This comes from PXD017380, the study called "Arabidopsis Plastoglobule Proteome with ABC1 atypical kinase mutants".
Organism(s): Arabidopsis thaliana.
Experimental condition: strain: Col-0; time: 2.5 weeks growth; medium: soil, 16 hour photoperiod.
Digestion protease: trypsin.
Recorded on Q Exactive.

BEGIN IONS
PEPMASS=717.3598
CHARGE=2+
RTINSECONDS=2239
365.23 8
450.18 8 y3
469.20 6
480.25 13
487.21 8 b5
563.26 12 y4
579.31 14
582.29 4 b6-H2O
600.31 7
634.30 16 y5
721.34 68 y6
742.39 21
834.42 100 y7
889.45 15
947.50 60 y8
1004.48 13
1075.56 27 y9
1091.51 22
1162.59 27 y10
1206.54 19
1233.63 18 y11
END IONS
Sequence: AEASQIISALC(cam)DR [99%]
PTMs: carbamidomethylation on C11
Molecular formula: C58H100N18O22S
Calculated monoisotopic mass: 1432.6980 Da
Mass error: +4.9 ppm
Share of listed intensity explained: 72%